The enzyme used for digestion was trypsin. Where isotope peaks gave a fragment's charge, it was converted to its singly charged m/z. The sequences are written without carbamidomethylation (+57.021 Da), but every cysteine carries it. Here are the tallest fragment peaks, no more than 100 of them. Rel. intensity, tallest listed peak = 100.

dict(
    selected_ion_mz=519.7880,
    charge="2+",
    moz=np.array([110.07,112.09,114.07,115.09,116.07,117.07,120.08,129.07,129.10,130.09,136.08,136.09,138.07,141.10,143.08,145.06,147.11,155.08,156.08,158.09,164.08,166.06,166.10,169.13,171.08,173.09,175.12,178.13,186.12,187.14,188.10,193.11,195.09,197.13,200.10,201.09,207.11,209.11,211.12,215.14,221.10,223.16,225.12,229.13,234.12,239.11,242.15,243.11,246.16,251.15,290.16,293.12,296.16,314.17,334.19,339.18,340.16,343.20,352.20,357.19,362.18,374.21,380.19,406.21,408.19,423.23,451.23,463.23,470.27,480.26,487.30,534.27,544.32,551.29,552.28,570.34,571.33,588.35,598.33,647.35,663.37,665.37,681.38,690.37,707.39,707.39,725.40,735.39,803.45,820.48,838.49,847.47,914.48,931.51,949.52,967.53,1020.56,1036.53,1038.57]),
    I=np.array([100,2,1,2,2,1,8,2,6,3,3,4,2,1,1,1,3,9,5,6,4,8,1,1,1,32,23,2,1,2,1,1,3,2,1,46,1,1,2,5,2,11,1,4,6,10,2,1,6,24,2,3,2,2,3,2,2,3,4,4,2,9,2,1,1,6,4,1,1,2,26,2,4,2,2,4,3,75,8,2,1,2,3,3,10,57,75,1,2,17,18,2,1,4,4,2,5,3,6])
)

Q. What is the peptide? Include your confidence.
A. AELHTLQAR (confidence 99%)

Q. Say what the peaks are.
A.
* 110.07 = H immonium
* 112.09 = R-17 immonium
* 158.09 = y1-17
* 173.09 = a2
* 175.12 = y1
* 187.14 = int TL-28
* 197.13 = int TL-18
* 200.10 = int QA
* 201.09 = b2
* 211.12 = int HT-28
* 215.14 = int TL
* 221.10 = int HT-18
* 223.16 = int LH-28
* 229.13 = y2-17
* 239.11 = int HT
* 242.15 = int LQ
* 246.16 = y2
* 251.15 = int LH
* 296.16 = b3-18
* 314.17 = b3
* 334.19 = int LHT-18
* 343.20 = int TLQ
* 352.20 = int LHT
* 357.19 = y3-17
* 362.18 = int ELH-18
* 374.21 = y3
* 380.19 = int ELH
* 423.23 = a4
* 451.23 = b4
* 470.27 = y4-17
* 480.26 = int HTLQ
* 487.30 = y4
* 534.27 = b5-18
* 552.28 = b5
* 570.34 = y5-18
* 571.33 = y5-17
* 588.35 = y5
* 647.35 = b6-18
* 707.39 = y6-18
* 725.40 = y6
* 820.48 = y7-18
* 838.49 = y7
* 949.52 = y8-18
* 967.53 = y8
* 1038.57 = prec